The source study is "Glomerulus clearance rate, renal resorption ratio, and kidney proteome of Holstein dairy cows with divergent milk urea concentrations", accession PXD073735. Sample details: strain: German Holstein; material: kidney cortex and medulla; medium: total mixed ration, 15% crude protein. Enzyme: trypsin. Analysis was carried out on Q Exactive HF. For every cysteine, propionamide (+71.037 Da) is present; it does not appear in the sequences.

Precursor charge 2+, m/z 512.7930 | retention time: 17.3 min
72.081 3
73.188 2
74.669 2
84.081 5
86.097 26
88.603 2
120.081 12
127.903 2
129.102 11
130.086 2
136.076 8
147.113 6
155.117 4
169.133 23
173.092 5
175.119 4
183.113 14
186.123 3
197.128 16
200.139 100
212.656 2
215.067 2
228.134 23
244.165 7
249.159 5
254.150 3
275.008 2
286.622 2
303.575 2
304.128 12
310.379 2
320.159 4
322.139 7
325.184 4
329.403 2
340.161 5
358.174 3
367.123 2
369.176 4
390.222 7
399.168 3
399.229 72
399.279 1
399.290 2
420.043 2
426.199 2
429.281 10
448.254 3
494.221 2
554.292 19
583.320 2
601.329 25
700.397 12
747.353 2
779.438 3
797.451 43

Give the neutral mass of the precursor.
1023.571 Da, the result of (m/z minus 1.00728) times 2.

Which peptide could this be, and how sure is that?
NLPVGDGKPK
Chance of being right: 0.99

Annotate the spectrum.
72.081 (imm V), 84.081 (imm K-NH3), 86.097 (imm L/I), 129.102 (y1-H2O), 130.086 (y1-NH3), 147.113 (y1), 169.133 (internal PV-CO), 186.123 (internal GK), 197.128 (internal PV), 200.139 (a2), 228.134 (b2), 244.165 (y2), 254.150 (internal PVG), 325.184 (b3), 358.174 (internal GDGK), 369.176 (internal PVGD), 390.222 (y8-H2O 2+), 399.229 (y8 2+), 426.199 (internal PVGDG), 429.281 (y4), 554.292 (internal PVGDGK), 583.320 (y6-H2O), 601.329 (y6), 700.397 (y7), 779.438 (y8-H2O), 797.451 (y8)

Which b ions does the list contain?
b2 and b3.